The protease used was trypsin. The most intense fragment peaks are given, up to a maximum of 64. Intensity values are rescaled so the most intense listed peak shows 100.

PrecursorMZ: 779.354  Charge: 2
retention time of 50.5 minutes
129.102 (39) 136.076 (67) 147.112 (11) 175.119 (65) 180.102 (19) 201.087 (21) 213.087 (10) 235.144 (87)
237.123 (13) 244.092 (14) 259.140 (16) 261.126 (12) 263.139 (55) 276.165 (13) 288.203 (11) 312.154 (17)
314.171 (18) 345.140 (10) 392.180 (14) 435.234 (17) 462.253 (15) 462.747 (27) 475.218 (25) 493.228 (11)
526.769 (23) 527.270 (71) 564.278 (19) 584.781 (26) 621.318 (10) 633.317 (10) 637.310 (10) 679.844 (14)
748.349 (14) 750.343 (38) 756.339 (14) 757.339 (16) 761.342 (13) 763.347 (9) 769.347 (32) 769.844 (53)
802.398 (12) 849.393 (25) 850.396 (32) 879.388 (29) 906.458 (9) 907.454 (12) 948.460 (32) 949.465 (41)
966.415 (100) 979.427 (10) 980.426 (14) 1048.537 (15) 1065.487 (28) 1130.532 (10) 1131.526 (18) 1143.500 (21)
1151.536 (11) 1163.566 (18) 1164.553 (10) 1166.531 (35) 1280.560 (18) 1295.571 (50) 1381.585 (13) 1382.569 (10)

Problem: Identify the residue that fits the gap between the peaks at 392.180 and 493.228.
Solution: The distance between the peaks is 101.048, which fits the residue mass of threonine (T), 101.048.

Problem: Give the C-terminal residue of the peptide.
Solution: Arginine, written R.

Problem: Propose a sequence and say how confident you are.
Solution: {"YVETVSEGEEPYR": "near certain, 99%"}

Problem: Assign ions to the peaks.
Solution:
  136.076 imm Y
  175.119 y(1)
  235.144 a(2)
  263.139 b(2)
  392.180 b(3)
  435.234 y(3)
  475.218 b(4)-H2O
  493.228 b(4)
  564.278 y(4)
  750.343 y(6)
  879.388 y(7)
  966.415 y(8)
  1065.487 y(9)
  1166.531 y(10)
  1295.571 y(11)

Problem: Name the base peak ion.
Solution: The ion y(8) accounts for m/z 966.415: the last 8 residues (SEGEEPYR), charge 1+.

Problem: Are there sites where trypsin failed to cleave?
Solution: Zero missed sites.

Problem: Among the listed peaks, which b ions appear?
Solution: b2, b3 and b4.